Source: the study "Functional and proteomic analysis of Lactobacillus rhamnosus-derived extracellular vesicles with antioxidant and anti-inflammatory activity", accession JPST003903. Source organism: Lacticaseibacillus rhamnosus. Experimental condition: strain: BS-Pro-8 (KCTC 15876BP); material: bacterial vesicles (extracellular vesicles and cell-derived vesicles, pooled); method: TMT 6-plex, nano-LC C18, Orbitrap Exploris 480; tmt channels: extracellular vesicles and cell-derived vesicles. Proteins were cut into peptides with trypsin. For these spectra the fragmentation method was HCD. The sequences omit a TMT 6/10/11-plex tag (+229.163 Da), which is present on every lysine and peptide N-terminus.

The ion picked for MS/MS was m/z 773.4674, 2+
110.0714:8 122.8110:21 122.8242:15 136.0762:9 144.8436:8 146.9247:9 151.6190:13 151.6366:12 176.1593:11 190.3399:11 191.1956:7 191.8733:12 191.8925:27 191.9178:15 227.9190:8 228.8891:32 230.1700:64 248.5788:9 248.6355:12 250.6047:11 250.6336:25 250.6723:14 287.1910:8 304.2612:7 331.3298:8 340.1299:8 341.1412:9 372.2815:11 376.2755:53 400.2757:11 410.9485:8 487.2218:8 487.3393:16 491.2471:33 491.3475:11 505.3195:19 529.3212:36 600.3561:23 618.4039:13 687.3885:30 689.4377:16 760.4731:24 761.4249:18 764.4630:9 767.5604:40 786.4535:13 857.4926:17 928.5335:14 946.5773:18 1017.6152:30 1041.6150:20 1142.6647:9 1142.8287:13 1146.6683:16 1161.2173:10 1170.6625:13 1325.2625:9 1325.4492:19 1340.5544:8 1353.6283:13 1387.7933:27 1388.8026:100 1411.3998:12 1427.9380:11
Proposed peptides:
* GLEASVAALEK	very high
Mods: only the fixed ones
Molecular formula: C63[13C]8H122N14[15N]2O21
Precursor mass error: +1.5 ppm
Share of listed intensity explained: 41%
Bond coverage: 10 of 10
Precursor neutral mass: 1544.920 Da
Interpreted peaks:
110.0714 8 ?
122.8110 21 ?
122.8242 15 ?
136.0762 9 ?
144.8436 8 ?
146.9247 9 ?
151.6190 13 ?
151.6366 12 ?
176.1593 11 ?
190.3399 11 ?
191.1956 7 ?
191.8733 12 ?
191.8925 27 ?
191.9178 15 ?
227.9190 8 ?
228.8891 32 ?
230.1700 64 cleaved tag
248.5788 9 ?
248.6355 12 ?
250.6047 11 ?
250.6336 25 ?
250.6723 14 ?
287.1910 8 b1
304.2612 7 ?
331.3298 8 ?
340.1299 8 ?
341.1412 9 ?
372.2815 11 a2
376.2755 53 y1
400.2757 11 b2
410.9485 8 ?
487.2218 8 ?
487.3393 16 ?
491.2471 33 ?
491.3475 11 ?
505.3195 19 y2
529.3212 36 b3
600.3561 23 b4
618.4039 13 y3
687.3885 30 b5
689.4377 16 y4
760.4731 24 y5
761.4249 18 ?
764.4630 9 p-H2O++
767.5604 40 ?
786.4535 13 b6
857.4926 17 b7
928.5335 14 b8
946.5773 18 y7
1017.6152 30 y8
1041.6150 20 b9
1142.6647 9 a10
1142.8287 13 ?
1146.6683 16 y9
1161.2173 10 ?
1170.6625 13 b10
1325.2625 9 ?
1325.4492 19 ?
1340.5544 8 ?
1353.6283 13 ?
1387.7933 27 ?
1388.8026 100 ?
1411.3998 12 ?
1427.9380 11 ?